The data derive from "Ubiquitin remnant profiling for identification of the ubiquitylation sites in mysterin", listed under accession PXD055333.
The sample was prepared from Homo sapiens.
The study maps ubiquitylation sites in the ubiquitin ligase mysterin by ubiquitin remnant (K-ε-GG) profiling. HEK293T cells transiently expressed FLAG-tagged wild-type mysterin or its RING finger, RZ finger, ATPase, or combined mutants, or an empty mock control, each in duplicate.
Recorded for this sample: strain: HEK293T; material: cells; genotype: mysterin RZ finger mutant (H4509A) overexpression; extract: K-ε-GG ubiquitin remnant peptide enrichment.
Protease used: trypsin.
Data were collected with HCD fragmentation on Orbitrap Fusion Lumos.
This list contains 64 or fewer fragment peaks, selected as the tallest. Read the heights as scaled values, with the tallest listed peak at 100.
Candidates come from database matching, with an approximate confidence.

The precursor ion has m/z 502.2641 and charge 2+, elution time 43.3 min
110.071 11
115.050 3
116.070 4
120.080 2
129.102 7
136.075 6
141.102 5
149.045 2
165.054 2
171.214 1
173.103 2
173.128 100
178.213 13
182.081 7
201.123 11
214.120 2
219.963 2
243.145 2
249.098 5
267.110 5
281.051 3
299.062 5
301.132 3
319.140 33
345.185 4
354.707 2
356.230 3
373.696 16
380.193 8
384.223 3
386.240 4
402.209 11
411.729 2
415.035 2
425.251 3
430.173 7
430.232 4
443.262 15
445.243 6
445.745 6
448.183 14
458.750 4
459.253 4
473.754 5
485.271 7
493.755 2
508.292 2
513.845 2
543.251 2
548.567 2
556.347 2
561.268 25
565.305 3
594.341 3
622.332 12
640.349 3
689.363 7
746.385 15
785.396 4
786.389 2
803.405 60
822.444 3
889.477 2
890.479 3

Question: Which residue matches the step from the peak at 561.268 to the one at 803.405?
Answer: The match is lysine (K) with a diglycine remnant of ubiquitin: gap 242.137, residue mass 242.138.

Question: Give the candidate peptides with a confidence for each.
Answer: SLK[+114.0429]LEHY
Estimated confidence: 99%

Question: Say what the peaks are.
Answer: 173.128 a2, 803.405 y5, 319.140 y2, 561.268 y4, 443.262 b3, 448.183 y3, 622.332 internal-K[+114.0429]LEH, 201.123 b2, 110.071 immonium H, 402.209 y5(2+), 380.193 internal-LEH, 182.081 y1, 430.173 y3-H2O, 485.271 internal-K[+114.0429]LE, 136.075 immonium Y, 267.110 internal-EH, 249.098 internal-EH-H2O, 459.253 y6(2+)+i, 458.750 y6(2+), 785.396 y5-H2O, 356.230 internal-LK[+114.0429], 301.132 y2-H2O, 822.444 b6, 425.251 b3-H2O, 493.755 parent-NH3(2+), 556.347 b4, 543.251 y4-H2O, 411.729 b6(2+)

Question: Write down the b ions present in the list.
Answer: b2, b3, b4 and b6.

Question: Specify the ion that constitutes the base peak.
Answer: The signal at m/z 173.128 is annotated a2: the first 2 residues (SL), charge 1+, minus CO.

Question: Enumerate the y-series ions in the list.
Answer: y1, y2, y3, y4, y5 and y6.

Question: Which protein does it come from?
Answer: CD151 antigen (CD151, P48509), residues 247 to 253.